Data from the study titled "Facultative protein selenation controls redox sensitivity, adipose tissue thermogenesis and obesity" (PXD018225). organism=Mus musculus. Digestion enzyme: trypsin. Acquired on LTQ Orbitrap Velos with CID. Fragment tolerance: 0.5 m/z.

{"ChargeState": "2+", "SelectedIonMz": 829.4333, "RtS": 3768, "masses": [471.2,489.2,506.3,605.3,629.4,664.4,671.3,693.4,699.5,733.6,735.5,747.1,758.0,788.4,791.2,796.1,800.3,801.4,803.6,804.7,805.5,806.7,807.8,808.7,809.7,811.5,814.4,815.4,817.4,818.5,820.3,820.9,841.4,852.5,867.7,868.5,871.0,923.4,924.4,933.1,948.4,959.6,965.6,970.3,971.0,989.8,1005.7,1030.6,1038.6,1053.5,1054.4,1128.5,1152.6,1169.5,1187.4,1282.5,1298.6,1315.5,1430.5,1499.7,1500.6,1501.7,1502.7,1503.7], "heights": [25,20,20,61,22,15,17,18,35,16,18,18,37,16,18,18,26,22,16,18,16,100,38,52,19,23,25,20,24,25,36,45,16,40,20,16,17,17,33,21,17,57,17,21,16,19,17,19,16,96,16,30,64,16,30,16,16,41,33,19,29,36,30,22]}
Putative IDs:
  (tmt)-LQC(nem)PAGEVPFSR (99%)
Elemental formula: C71[13C]4H117N18[15N]O21S | Calculated mass: 1656.8497 Da | Matched intensity: 33% | From protein: DENN domain-containing protein 4C (Dennd4c, A6H8H2) | Protein positions: 1442-1453 | Species: Mus musculus | Order not fixed by the main ion series: P4-A5, P9-R12
Fragment matches:
m/z 1053.5: b7
m/z 1152.6: b8
m/z 605.3: y5
m/z 959.6: y9
m/z 1315.5: y11
m/z 820.3: prec-H2O^2
m/z 699.5: b3
m/z 924.4: b6
m/z 1187.4: y10
m/z 471.2: b2
m/z 506.3: y4
m/z 791.2: y7
m/z 671.3: a3
m/z 1169.5: y10-H2O
m/z 1298.6: y11-NH3
m/z 1054.4: b7+i